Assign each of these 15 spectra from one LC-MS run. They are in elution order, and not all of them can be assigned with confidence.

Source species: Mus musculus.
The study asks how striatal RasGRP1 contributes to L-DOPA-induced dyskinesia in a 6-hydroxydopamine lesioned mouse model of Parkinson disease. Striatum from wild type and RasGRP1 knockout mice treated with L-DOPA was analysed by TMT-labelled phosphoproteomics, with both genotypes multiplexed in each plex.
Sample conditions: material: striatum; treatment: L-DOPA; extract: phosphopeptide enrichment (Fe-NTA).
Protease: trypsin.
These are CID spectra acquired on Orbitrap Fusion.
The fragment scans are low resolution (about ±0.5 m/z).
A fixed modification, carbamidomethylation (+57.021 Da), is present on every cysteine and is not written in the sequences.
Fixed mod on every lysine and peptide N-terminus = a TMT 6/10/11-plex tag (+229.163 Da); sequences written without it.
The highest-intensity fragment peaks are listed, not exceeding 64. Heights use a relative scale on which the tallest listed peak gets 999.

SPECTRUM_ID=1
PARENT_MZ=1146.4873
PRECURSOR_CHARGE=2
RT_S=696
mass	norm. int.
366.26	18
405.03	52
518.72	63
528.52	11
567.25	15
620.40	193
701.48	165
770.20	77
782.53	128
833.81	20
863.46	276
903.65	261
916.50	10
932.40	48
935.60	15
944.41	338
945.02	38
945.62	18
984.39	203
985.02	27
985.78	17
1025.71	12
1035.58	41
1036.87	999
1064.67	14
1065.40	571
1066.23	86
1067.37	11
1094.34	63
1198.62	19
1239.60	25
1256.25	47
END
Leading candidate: none found
Observed mass: 2290.960 Da

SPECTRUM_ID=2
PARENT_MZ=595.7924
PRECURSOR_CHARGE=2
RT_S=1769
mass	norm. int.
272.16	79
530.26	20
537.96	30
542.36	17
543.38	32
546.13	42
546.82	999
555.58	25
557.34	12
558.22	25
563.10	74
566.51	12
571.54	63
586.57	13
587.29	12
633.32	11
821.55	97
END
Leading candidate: unassigned
Observed mass: 1189.570 Da

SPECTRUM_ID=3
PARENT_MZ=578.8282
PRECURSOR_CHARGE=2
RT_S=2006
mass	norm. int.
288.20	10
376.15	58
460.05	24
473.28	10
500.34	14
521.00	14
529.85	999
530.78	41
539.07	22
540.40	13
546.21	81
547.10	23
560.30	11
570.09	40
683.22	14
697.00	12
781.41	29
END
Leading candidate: RSHSRER - possible
Observed mass: 1155.642 Da
Fragment matches: y3 at 460.05

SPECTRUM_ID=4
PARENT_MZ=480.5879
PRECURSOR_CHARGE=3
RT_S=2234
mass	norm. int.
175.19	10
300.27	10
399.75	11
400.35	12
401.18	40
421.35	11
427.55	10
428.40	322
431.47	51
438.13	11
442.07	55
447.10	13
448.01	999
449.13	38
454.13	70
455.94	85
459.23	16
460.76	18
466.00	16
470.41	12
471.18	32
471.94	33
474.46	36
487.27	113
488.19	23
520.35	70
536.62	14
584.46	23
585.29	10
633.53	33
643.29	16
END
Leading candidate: unassigned
Observed mass: 1438.742 Da

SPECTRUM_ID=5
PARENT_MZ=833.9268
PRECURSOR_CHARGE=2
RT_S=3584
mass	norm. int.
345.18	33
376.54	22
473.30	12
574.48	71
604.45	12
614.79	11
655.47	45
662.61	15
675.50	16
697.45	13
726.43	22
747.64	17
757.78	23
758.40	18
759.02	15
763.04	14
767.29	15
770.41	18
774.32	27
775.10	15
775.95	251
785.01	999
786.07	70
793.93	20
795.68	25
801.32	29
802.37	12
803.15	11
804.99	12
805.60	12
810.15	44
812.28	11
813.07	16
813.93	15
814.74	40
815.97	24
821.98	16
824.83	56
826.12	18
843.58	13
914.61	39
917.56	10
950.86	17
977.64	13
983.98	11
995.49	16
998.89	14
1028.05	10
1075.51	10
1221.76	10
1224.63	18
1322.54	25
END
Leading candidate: DGPSS[Phospho]APATPTK - possible; else DGPS[Phospho]SAPATPTK - unlikely
Observed mass: 1665.839 Da
Fragment matches under the best match: b1 at 345.18, y1 at 376.54, y3 at 574.48, b5-H3PO4 at 655.47, b6-H3PO4 at 726.43, prec-H3PO4 2+ at 785.01, y7 at 914.61, b9-H3PO4 at 995.49, y11 at 1322.54

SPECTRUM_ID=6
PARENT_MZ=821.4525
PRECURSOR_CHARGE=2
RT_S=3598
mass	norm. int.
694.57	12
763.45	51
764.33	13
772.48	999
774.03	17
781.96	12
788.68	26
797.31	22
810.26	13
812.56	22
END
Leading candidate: not identified
Observed mass: 1640.890 Da

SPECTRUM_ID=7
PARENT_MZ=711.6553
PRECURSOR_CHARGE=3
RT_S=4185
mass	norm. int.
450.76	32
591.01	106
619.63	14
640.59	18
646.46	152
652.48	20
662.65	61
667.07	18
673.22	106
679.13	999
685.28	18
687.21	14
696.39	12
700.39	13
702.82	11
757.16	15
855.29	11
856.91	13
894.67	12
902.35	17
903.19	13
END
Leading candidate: AGALMARPNS[Phospho]PQSSGS[Phospho]GR - unlikely; else AGALMARPNS[Phospho]PQSS[Phospho]GSGR - unlikely; else AGALMARPNS[Phospho]PQS[Phospho]SGSGR - unlikely
Observed mass: 2131.944 Da
Fragment matches under the best match: b7 2+ at 450.76, b10-H3PO4 2+ at 591.01, y12-H3PO4 2+ at 646.46, b5 at 673.22, prec-H3PO4 3+ at 679.13

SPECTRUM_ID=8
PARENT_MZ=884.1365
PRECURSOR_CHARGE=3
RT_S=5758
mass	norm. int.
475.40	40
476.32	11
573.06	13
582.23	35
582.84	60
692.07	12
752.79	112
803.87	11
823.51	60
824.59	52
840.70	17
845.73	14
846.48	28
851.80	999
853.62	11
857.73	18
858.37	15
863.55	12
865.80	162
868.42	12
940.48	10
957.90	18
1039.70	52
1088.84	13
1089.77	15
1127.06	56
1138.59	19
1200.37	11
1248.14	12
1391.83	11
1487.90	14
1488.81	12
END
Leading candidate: no confident match
Observed mass: 2649.388 Da

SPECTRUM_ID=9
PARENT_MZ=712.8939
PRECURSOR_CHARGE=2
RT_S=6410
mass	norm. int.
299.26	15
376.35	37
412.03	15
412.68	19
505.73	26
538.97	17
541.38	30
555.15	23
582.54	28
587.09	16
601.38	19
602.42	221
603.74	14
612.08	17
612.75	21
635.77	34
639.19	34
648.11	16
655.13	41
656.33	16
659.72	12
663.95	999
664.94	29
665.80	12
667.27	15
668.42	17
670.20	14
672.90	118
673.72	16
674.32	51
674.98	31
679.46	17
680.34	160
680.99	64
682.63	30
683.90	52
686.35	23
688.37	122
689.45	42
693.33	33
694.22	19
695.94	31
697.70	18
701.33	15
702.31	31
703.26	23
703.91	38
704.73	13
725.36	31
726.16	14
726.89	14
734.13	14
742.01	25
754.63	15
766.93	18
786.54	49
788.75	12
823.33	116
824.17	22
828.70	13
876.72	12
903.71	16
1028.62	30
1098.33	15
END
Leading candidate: S[Phospho]LEAIPEK - probable
Molecular formula: C55[13C]8H108N11[15N]2O21P | Calculated monoisotopic mass: 1423.7729 Da | Precursor mass error: +0.2 ppm | Observed mass: 1423.773 Da
Fragment matches: y1 at 376.35, b3-H3PO4 at 541.38, y3 at 602.42, b3 at 639.19, prec-H3PO4 2+ at 663.95, b4-NH3 at 693.33, b4-NH3 M+1 at 694.22, prec-H2O 2+ at 703.91, b5-H3PO4 at 725.36, y5 at 786.54, b5 at 823.33, b5 M+1 at 824.17, y7 at 1028.62

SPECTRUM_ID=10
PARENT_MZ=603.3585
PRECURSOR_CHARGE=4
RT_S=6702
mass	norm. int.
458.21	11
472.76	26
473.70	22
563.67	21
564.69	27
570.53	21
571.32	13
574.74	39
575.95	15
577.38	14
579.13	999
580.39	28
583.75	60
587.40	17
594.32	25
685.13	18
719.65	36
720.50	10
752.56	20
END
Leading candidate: LDKELS[Phospho]IEKPNK - likely
Observed mass: 2409.405 Da
Fragment matches: prec-H3PO4 4+ at 579.13

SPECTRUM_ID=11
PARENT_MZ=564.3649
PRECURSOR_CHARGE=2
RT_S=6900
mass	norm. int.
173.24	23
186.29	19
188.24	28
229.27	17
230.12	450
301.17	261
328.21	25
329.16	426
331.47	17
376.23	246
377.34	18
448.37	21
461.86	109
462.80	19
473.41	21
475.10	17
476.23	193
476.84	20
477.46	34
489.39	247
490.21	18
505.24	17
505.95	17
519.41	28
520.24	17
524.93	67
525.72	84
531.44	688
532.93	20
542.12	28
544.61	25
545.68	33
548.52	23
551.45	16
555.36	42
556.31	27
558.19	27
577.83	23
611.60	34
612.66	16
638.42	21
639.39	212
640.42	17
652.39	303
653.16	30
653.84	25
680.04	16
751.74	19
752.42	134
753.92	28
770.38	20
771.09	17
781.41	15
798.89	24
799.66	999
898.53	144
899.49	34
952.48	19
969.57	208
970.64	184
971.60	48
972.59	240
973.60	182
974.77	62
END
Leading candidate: none found
Observed mass: 1126.715 Da

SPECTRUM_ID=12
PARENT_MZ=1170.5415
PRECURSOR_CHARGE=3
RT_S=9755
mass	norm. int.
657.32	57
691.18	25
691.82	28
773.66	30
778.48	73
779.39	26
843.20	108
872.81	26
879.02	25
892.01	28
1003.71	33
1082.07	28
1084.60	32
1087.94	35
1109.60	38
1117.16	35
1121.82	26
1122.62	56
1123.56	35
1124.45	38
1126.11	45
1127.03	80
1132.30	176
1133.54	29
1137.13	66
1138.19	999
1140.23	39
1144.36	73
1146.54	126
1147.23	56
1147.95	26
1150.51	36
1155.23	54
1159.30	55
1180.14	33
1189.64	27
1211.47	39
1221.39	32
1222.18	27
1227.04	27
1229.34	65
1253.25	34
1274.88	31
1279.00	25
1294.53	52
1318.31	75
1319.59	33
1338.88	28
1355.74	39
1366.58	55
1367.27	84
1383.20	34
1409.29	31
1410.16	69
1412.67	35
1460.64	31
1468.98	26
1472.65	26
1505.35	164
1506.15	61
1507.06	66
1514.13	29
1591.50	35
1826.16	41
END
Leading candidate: none found
Observed mass: 3508.603 Da

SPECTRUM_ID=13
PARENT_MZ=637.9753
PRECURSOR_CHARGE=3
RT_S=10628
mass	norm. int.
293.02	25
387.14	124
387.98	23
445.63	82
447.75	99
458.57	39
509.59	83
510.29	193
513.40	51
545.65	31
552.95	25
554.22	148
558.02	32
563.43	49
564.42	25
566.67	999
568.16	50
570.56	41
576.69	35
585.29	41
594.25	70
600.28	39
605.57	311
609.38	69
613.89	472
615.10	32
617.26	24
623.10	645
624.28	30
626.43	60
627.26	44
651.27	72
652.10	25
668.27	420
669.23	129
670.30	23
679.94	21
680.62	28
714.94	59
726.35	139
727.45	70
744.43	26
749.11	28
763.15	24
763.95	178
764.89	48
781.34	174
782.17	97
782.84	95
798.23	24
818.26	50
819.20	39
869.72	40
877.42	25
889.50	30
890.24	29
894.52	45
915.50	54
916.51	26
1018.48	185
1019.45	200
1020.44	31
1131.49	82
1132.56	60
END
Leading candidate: none found
Observed mass: 1910.904 Da

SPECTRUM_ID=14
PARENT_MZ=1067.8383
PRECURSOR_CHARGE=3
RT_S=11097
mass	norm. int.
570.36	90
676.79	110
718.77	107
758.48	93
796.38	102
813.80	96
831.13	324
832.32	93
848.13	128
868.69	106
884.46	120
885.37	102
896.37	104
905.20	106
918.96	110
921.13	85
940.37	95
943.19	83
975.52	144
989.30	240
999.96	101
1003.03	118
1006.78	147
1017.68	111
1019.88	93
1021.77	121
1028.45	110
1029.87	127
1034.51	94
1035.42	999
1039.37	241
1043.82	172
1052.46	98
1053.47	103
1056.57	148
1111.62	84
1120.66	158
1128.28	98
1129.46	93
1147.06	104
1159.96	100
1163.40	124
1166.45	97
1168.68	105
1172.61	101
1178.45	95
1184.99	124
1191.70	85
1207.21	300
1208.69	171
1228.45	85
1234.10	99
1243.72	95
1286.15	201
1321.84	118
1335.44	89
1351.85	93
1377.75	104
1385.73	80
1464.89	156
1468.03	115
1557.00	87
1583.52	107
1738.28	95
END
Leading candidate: RDSFLYSTWLDDS[Phospho]VSTTSGGSSPGLTR - unlikely; else RDSFLYSTWLDDSVS[Phospho]TTSGGSSPGLTR - unlikely; else RDSFLY[Phospho]STWLDDSVSTTSGGSSPGLTR - unlikely
Observed mass: 3200.493 Da
Fragment matches under the best match: y9 at 831.13, y9 M+1 at 832.32, b5 at 848.13, prec-H3PO4 3+ at 1035.42, y20 2+ at 1052.46, y22-H3PO4 2+ at 1128.28, y23-H3PO4 2+ at 1184.99, y13 at 1207.21, y23 2+ or b20-H2O 2+ at 1234.10, b26-H3PO4 2+ at 1464.89

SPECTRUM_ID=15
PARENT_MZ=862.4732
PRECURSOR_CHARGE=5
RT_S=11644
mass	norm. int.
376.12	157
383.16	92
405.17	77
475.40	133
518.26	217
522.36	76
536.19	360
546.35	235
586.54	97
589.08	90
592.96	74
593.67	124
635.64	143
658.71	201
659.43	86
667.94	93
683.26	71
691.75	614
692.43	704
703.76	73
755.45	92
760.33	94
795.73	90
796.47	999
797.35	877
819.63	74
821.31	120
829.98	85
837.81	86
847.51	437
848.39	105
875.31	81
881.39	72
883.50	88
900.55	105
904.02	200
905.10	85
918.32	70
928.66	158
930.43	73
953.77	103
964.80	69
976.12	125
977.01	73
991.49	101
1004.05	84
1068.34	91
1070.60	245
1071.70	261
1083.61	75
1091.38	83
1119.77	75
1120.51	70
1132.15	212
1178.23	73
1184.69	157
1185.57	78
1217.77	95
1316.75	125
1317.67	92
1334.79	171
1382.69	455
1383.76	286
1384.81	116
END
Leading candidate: not identified
Observed mass: 4307.330 Da